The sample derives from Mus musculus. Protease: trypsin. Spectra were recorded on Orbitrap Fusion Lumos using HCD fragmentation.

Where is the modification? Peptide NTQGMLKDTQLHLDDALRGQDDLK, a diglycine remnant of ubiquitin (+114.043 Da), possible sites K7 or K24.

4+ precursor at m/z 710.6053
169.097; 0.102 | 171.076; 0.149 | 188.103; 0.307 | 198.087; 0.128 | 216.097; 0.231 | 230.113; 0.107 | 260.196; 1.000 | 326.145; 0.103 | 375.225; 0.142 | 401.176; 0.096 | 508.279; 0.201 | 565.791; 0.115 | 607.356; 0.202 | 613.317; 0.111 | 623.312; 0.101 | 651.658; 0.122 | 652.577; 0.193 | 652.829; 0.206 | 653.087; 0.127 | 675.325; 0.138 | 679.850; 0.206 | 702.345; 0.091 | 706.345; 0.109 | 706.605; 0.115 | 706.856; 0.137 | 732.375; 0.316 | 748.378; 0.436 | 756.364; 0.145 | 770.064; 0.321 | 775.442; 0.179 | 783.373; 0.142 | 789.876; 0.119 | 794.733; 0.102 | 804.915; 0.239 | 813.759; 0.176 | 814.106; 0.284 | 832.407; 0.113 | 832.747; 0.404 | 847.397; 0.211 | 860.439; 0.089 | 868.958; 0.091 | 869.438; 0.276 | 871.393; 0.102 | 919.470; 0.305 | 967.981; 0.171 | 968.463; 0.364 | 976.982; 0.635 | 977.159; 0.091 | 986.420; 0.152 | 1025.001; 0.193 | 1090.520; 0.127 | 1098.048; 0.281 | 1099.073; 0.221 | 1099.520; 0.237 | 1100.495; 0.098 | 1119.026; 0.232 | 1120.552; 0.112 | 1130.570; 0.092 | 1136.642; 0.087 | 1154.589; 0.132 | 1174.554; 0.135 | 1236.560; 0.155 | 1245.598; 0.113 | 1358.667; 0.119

Assigned site K7: NTQGMLK[+114.0429]DTQLHLDDALRGQDDLK. Evidence: y2 at 260.196, y13++ at 748.378 and y17++ at 976.982. Fits K7. Does not fit K24.

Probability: 0.99
Fragment assignments: y2 at 260.196, y3 at 375.225, y6 at 675.325, y9++ at 508.279, y10 at 1130.570, y10++ at 565.791, y11 at 1245.598, y11++ at 623.312, y12 at 1358.667, y12++ at 679.850, y13++ at 748.378, y14++ at 804.915, y15++ at 868.958, y16++ at 919.470, y16+++ at 613.317, y17++ at 976.982, y17+++ at 651.658, y18++ at 1098.048, y18+++ at 732.375, y19++ at 1154.589, y19+++ at 770.064, y20+++ at 813.759, y21+++ at 832.747, b2 at 216.097, b4 at 401.176, y15-NH3++ at 860.439, y17-H2O++ at 967.981, y17-NH3++ at 968.463, b2-H2O at 198.087, b3-H2O at 326.145, b7-H2O at 869.438, a2 at 188.103, prec-NH3++++ at 706.345, internal TQ at 230.113